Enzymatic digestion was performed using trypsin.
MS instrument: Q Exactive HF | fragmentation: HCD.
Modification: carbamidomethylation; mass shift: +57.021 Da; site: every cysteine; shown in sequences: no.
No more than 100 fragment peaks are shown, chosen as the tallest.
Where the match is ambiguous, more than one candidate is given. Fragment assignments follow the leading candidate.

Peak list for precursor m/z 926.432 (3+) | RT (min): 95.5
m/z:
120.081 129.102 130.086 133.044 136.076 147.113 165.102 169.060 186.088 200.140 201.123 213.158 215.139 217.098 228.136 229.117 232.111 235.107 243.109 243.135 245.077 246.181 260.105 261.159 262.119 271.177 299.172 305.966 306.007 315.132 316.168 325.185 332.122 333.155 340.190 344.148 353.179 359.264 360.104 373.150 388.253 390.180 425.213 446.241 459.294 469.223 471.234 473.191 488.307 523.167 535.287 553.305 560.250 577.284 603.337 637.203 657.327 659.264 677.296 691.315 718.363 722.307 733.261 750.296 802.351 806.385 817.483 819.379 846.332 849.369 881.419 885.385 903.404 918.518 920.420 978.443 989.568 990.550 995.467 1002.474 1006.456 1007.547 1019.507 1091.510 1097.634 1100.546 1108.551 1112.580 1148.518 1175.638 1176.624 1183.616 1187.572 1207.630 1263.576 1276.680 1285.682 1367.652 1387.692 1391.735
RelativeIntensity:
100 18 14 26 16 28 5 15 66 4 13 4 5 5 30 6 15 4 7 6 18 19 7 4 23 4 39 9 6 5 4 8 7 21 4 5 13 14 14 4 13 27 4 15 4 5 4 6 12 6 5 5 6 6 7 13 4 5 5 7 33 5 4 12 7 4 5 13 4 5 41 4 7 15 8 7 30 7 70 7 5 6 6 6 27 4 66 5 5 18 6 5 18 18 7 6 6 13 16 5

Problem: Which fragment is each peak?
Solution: imm. F 120.081 | y(1)-H2O+ 129.102 | y(1)-NH3+ 130.086 | imm. C(cam) 133.044 | imm. Y 136.076 | y(1)+ 147.113 | b(2)-NH3+ 169.060 | b(2)+ 186.088 | int NI-CO 200.140 | int TV 201.123 | int VL 213.158 | int EI-CO 215.139 | int NI 228.136 | int VE 229.117 | int CV-CO 232.111 | int NQ 243.109 | int EI 243.135 | int ED 245.077 | y(2)+ 246.181 | int CV 260.105 | int IF 261.159 | a(3)+ 271.177 | b(3)+ 299.172 | int VED 344.148 | y(3)+ 359.264 | int DDE 360.104 | b(4)+ 446.241 | int DDEI 473.191 | y(4)+ 488.307 | int YDDE 523.167 | b(5)-NH3+ 560.250 | b(5)+ 577.284 | y(5)+ 603.337 | b(6)+ 691.315 | y(6)+ 718.363 | b(7)-NH3+ 802.351 | y(13)-H2O++ 806.385 | b(7)+ 819.379 | y(7)+ 881.419 | b(8)-NH3+ 903.404 | b(8)+ 920.420 | y(8)-NH3+ 978.443 | y(8)+ 995.467 | b(9)-NH3+ 1002.474 | b(9)+ 1019.507 | y(9)-NH3+ 1091.510 | y(9)+ 1108.551 | b(10)+ 1148.518 | y(10)+ 1207.630 | b(11)+ 1263.576 | y(11)+ 1367.652

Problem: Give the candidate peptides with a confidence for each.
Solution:
- ANIFMNQTVEDFCVLNYDDEIVK (99%)

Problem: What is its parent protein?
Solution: UDP-N-acetylmuramoylalanine--D-glutamate ligase (murD, Q182Y7), residues 205 to 227.

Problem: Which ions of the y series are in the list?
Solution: y1, y2, y3, y4, y5, y6, y7, y8, y9, y10 and y11.

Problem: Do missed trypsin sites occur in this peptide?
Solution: None.